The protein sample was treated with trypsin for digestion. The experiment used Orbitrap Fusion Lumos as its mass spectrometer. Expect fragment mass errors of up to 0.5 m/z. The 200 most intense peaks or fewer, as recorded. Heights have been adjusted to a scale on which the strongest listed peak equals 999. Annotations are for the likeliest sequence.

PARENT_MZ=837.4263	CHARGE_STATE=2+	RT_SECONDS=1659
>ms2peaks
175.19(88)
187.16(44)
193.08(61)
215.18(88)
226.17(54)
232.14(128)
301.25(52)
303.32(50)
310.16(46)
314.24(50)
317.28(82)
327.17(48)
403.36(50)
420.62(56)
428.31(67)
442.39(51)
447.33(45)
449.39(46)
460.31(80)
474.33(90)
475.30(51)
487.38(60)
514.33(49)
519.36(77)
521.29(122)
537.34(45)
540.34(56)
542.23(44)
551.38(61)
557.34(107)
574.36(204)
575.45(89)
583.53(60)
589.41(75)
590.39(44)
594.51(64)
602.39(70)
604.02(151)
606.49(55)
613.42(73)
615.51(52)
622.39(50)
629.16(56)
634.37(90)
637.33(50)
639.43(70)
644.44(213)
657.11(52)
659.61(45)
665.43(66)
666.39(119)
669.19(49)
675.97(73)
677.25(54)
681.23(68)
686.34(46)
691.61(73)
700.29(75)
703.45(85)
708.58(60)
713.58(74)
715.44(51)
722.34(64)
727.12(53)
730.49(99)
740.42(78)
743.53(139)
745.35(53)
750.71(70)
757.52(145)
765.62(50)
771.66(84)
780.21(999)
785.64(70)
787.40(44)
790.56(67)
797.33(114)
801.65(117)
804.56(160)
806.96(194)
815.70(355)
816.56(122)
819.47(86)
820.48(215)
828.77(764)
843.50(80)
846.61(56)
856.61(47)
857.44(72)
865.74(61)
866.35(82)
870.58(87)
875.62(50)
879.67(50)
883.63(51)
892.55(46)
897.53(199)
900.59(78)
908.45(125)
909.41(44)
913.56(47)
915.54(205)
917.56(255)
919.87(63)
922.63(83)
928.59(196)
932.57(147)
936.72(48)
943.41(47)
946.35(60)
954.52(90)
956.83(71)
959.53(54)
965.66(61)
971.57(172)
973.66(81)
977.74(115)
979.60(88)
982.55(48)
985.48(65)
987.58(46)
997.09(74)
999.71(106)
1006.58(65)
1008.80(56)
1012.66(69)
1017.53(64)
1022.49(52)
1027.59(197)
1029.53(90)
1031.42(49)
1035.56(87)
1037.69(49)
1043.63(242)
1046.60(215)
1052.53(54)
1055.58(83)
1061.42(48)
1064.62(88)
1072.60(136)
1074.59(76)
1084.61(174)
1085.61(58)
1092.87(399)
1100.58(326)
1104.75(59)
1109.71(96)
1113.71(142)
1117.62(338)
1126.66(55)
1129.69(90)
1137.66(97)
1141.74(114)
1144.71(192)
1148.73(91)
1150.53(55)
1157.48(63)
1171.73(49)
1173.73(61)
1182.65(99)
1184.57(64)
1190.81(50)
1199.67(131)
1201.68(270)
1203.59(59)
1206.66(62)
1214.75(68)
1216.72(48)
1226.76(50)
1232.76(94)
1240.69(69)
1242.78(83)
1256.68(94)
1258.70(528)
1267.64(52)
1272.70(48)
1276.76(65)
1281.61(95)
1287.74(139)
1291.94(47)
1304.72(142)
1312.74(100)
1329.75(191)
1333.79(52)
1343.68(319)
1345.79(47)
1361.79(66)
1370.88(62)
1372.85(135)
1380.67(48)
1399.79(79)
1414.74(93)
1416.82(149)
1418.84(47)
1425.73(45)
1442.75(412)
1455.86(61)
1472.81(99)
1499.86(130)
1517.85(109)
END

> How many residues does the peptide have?
Peptide length = 15 residues.

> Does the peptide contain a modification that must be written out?
No, there is none to report.

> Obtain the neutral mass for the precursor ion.
Subtract 1.00728 from the m/z and multiply the result by 2: 1672.838 Da.

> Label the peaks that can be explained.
[(175.19, "y1 +R"), (232.14, "y2 +G"), (475.30, "y4 +NE"), (574.36, "y5 +V"), (703.45, "y6 +E"), (804.56, "y7 +T"), (917.56, "y8 +L"), (1046.60, "y9 +E"), (1117.62, "y10 +A"), (730.49, "y13^2 +VSR"), (780.21, "y14^2 +V"), (215.18, "b2 +DV"), (314.24, "b3 +V"), (557.34, "b5 +SR"), (757.52, "b7 +AE"), (870.58, "b8 +L"), (971.57, "b9 +T"), (1100.58, "b10 +E"), (1199.67, "b11 +V"), (1442.75, "b13 +NE"), (1499.86, "b14 +G"), (686.34, "y6-NH3"), (787.40, "y7-NH3"), (1029.53, "y9-NH3"), (1256.68, "y11-NH3"), (1343.68, "y12-NH3"), (540.34, "b5-NH3"), (740.42, "b7-NH3"), (954.52, "b9-NH3"), (1182.65, "b11-NH3"), (1425.73, "b13-NH3"), (187.16, "a2"), (1072.60, "a10"), (1414.74, "a13"), (828.77, "p-H2O^2"), (575.45, "y5 M+1")]

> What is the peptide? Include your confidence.
DVVSRAELTEVNEGR
Probability correct: 99%

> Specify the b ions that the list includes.
b2, b3, b5, b7, b8, b9, b10, b11, b13 and b14.

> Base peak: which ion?
The ion at m/z 780.21 is y14^2, corresponding to the last 14 residues (VVSRAELTEVNEGR), charge 2+.

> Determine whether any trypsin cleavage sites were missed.
Yes; the enzyme missed 1, after R5.

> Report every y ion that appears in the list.
y1, y2, y4, y5, y6, y7, y8, y9, y10, y13 and y14.